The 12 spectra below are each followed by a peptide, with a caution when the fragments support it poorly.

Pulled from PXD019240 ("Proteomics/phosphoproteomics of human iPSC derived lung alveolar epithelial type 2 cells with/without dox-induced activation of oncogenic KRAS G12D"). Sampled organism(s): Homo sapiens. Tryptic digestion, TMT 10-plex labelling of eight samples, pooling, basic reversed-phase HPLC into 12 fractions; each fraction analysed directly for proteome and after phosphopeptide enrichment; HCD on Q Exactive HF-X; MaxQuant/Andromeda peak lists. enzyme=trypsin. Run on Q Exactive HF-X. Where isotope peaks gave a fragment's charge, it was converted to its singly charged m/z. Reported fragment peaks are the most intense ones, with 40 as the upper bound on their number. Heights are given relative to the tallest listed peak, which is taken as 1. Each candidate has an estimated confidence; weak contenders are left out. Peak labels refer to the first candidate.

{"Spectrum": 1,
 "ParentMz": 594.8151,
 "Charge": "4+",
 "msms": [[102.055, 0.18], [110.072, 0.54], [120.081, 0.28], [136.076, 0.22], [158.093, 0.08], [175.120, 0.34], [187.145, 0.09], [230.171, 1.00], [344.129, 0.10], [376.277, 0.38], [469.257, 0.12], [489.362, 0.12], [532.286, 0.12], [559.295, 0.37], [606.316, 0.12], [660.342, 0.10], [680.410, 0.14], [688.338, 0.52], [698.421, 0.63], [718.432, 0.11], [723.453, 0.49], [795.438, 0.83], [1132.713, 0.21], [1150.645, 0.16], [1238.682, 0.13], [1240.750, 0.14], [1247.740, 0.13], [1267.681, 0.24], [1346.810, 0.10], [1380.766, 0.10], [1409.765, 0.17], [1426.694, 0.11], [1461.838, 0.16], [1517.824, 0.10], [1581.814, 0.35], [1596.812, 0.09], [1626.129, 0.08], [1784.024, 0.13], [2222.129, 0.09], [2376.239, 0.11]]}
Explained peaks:
mz,ion
102.055,E immonium
120.081,F immonium
136.076,Y immonium
158.093,y1-NH3
175.120,y1
230.171,intact tag
680.410,b3
795.438,b4
1150.645,y8
1409.765,y11
1581.814,y13
2376.239,parent
Putative peptide: (tmt)-FFRN(deam)GDTASPK(tmt)EYTAGR
Chance of being right: 0.55

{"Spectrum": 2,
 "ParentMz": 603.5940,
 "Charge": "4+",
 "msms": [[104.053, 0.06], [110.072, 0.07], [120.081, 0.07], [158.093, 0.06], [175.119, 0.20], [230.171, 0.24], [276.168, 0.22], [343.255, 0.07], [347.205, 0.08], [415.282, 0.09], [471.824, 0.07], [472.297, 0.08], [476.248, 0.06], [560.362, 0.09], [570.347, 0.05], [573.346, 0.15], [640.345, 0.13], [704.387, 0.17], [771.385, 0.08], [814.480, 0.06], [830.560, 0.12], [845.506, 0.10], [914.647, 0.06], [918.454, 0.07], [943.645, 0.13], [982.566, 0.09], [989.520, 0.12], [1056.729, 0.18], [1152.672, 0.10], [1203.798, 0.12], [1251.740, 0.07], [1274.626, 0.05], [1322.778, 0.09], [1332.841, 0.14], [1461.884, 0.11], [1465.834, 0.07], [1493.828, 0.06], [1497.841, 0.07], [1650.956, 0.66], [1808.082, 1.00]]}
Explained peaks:
mz,ion
104.053,M immonium
110.072,H immonium
158.093,y1-NH3
175.119,y1
230.171,intact tag
276.168,y2
343.255,b1
472.297,b2
570.347,int. PK(tmt)D
573.346,b3
704.387,b4
845.506,y5
982.566,y6
989.520,b7
1152.672,y8
1251.740,y9
1322.778,y10
Putative peptide: (tmt)-IETMLGDVAVAVHPK(tmt)DTR isolated at M+1
Chance of being right: 0.99
Explained intensity: 35%

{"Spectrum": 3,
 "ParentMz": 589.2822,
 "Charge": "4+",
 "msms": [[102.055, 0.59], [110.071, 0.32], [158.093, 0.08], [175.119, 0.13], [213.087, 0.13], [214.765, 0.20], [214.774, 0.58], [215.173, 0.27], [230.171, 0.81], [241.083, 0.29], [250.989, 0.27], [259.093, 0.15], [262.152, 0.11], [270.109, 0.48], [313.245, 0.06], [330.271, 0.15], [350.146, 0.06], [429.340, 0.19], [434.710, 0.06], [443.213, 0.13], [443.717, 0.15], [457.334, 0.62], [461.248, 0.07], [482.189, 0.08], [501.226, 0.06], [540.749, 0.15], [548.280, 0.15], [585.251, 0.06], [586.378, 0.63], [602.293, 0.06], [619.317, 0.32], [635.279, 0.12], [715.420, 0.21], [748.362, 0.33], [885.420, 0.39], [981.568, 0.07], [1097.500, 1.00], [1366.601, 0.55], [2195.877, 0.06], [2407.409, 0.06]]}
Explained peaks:
mz,ion
102.055,E immonium
110.071,H immonium
158.093,y1-NH3
175.119,y1
213.087,int. DP
230.171,intact tag
241.083,int. EE-H2O
259.093,int. EE
270.109,int. PGD
330.271,a1
350.146,int. PDH
429.340,a2
443.213,y8^2+
457.334,b2
461.248,y4
482.189,int. PGDPD
548.280,y5
586.378,b3
602.293,y6-NH3
619.317,y6
635.279,y12^2+
715.420,b4
748.362,y7
885.420,y8
1097.500,y10
1366.601,y13
Putative peptide: K(tmt)VEEEGSPGDPDHEASTQGR
Chance of being right: 0.70
Runners-up: (tmt)-KVEEEGSPGDPDHEASTQGR (0.30)
Same sequence; the site is what is uncertain.

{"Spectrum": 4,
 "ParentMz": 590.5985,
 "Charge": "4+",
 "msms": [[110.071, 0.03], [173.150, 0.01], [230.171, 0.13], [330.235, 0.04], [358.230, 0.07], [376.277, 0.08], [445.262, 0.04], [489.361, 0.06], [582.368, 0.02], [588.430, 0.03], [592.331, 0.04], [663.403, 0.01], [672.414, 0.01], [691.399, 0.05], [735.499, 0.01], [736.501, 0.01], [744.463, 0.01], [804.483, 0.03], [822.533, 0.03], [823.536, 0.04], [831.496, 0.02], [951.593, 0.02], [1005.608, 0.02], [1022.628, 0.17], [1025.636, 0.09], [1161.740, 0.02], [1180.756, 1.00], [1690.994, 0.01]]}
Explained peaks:
mz,ion
110.071,H immonium
230.171,intact tag
376.277,y1
489.361,y2
672.414,b4
1690.994,b11-CH4SO
Putative peptide: (tmt)-SILEIM(ox)HK(tmt)EAQDIK(tmt) isolated at M+1
Chance of being right: 0.60

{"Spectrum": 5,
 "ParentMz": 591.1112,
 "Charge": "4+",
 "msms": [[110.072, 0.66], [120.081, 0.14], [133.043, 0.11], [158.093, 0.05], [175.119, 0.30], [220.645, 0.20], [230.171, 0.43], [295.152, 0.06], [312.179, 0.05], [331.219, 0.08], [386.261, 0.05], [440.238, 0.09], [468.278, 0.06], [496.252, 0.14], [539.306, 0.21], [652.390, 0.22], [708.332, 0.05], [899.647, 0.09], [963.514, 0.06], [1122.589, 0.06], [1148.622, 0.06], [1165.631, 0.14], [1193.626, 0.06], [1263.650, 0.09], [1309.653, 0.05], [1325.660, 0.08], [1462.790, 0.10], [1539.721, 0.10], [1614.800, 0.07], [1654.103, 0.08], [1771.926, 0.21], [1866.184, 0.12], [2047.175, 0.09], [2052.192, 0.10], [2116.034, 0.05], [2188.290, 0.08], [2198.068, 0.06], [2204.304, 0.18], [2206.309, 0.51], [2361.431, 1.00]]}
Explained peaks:
mz,ion
158.093,y1-NH3
175.119,y1
230.171,intact tag
496.252,y4
708.332,y6
899.647,b4
1462.790,y11
1654.103,b9
1866.184,b11
2361.431,parent
Putative peptide: IK(tmt)AK(tmt)PVNSK(tmt)PDSAYR
Chance of being right: 0.75

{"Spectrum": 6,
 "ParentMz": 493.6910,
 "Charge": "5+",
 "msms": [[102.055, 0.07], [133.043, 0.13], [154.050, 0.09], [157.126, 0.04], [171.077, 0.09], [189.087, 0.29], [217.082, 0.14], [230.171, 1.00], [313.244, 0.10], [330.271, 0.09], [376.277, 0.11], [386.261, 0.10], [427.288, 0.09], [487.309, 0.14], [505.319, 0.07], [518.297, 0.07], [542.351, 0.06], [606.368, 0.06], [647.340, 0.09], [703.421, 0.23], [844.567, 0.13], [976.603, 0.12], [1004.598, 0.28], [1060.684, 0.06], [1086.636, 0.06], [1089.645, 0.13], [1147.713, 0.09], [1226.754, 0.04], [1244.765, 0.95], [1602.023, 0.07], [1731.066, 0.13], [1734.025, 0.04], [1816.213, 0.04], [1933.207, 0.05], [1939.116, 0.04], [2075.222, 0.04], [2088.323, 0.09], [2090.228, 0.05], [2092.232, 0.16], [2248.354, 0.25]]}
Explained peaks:
mz,ion
102.055,E immonium
133.043,C(cam) immonium
189.087,a2
217.082,b2
230.171,intact tag
376.277,y1
487.309,y2-H2O
505.319,y2
518.297,int. C(cam)K(tmt)
542.351,int. K(tmt)PS
606.368,y3
647.340,int. EC(cam)K(tmt)
703.421,y4
844.567,int. K(tmt)EK(tmt)
1004.598,int. C(cam)K(tmt)EK(tmt)
1060.684,y5
1147.713,y6
1226.754,y7-H2O
1244.765,y7
1602.023,y8
1731.066,y9
2088.323,y10
2248.354,y11
Putative peptide: SEC(cam)K(tmt)EK(tmt)PSK(tmt)PTEK(tmt)
Chance of being right: 0.99
Explained intensity: 77%

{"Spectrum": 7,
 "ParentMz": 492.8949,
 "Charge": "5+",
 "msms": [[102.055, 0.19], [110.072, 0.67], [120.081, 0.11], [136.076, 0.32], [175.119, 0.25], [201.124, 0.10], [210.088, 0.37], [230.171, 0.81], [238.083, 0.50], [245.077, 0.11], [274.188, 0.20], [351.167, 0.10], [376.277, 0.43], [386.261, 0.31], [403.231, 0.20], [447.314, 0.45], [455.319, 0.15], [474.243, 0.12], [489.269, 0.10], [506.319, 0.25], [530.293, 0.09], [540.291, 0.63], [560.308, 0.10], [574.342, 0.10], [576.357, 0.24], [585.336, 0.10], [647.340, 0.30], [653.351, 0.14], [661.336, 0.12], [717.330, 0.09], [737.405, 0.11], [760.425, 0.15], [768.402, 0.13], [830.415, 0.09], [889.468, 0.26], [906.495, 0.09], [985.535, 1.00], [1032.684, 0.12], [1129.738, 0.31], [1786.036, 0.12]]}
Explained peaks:
mz,ion
102.055,E immonium
230.171,intact tag
376.277,y1
447.314,y2
576.357,y3
1032.684,y5
1129.738,y6
1786.036,b13
Putative peptide: MQASIEK(tmt)GGSLPK(tmt)VEAK(tmt)
Chance of being right: 0.90
Explained intensity: 27%

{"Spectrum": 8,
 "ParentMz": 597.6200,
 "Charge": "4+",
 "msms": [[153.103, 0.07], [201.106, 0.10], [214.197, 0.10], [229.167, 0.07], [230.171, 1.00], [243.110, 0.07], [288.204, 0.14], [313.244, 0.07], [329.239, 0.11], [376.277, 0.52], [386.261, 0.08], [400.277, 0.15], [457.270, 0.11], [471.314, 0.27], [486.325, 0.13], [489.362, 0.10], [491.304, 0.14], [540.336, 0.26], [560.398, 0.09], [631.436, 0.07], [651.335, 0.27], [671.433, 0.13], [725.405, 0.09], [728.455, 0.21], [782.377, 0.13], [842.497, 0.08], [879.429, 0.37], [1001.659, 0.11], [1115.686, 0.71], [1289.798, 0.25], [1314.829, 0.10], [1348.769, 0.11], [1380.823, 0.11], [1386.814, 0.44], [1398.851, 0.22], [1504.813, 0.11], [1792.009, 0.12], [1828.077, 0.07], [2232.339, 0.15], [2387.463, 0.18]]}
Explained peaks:
mz,ion
230.171,intact tag
376.277,y1
400.277,b2
471.314,b3
489.362,y2
560.398,y3
631.436,y4
1001.659,y8
1115.686,b7
1386.814,b9
1828.077,b14
2387.463,parent
Putative peptide: (tmt)-AVAASK(tmt)ERN(deam)GLSLAALK(tmt)
Chance of being right: 0.90
Explained intensity: 49%

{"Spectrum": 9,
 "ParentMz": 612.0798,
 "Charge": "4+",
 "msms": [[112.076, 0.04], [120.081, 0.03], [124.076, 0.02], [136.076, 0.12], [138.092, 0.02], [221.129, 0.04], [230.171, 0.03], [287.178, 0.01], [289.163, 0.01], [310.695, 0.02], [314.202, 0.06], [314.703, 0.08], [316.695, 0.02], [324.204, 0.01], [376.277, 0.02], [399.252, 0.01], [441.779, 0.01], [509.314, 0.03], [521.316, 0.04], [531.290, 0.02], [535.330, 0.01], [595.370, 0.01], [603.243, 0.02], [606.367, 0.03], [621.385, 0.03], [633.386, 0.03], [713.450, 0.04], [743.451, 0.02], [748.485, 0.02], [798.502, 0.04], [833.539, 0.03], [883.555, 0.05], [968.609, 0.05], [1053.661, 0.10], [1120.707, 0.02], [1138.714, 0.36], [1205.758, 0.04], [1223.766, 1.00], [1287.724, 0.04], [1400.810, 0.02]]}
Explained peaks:
mz,ion
120.081,F immonium
230.171,intact tag
289.163,y2
531.290,y4
603.243,b5
1287.724,y9
1400.810,y10
Putative peptide: DPENFPFVVLGNK(tmt)IDLENR
Chance of being right: 0.85
Explained intensity: 6%

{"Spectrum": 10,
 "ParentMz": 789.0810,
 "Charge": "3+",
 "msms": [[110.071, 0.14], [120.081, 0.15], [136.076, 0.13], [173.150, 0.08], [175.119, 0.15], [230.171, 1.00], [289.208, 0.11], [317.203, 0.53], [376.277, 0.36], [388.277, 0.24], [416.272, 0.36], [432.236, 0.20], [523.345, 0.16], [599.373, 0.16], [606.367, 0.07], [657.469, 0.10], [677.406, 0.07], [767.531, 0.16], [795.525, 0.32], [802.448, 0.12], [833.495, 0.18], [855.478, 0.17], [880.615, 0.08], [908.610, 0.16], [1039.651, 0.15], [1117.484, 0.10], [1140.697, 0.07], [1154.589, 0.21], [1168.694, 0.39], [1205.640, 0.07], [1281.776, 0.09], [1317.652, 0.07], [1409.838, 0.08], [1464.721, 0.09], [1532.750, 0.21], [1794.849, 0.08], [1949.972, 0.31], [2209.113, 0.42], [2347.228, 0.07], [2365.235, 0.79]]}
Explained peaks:
mz,ion
120.081,F immonium
136.076,Y immonium
230.171,intact tag
289.208,a1
317.203,b1
376.277,y1
388.277,a2
416.272,b2
606.367,y3
677.406,y4
802.448,b6
833.495,y6
1154.589,y9
1317.652,y10
1464.721,y11
1532.750,b12
1949.972,y16
2365.235,parent
Putative peptide: (tmt)-SVPTSTVFYPSDGVATEK(tmt) + a sodium ion in place of a proton (+21.982 Da) (site open)
Chance of being right: 0.90

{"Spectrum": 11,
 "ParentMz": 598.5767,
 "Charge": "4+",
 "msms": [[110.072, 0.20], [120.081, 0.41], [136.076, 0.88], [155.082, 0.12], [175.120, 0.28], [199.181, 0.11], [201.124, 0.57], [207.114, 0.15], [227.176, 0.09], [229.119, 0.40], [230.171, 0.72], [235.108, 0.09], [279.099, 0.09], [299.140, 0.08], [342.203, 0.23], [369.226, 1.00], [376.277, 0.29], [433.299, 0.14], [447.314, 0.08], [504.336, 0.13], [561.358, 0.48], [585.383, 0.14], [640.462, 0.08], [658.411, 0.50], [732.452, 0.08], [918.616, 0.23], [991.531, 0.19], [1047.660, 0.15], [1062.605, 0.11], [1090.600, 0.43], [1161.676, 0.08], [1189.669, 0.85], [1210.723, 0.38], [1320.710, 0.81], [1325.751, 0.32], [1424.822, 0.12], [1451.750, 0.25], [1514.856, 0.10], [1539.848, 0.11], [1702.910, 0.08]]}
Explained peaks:
mz,ion
136.076,Y immonium
201.124,a2
229.119,b2
230.171,intact tag
342.203,b3
376.277,y1
447.314,y2
561.358,y3
918.616,y4
1047.660,y5
1210.723,y6
1325.751,y7
1424.822,y8
1539.848,y9
1702.910,y10
Putative peptide: DLLIAYYDVDYEK(tmt)NAK(tmt)
Chance of being right: 0.99
Explained intensity: 44%

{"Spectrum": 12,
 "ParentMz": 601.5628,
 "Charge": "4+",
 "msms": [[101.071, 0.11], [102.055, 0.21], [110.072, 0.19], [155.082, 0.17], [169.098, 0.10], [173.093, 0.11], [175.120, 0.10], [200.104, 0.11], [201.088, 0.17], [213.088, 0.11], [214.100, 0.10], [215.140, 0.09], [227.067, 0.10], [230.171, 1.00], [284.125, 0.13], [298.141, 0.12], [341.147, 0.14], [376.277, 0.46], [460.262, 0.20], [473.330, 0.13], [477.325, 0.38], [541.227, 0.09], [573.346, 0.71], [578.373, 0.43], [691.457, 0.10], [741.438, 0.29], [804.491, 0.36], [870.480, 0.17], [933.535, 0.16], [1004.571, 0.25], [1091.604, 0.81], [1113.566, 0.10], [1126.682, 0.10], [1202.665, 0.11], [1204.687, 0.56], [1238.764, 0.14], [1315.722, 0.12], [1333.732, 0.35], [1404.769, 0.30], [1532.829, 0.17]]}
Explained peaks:
mz,ion
102.055,E immonium
155.082,b2
175.120,y1
200.104,int. AAG
230.171,intact tag
284.125,int. PAD
341.147,b4
804.491,y6
933.535,y7
1004.571,y8
1091.604,y9
1204.687,y10
1315.722,y11-H2O
1333.732,y11
1404.769,y12
1532.829,y14
Putative peptide: GPADSLSTAAGAAELSAEGAGK(tmt)SR
Chance of being right: 0.90
Explained intensity: 52%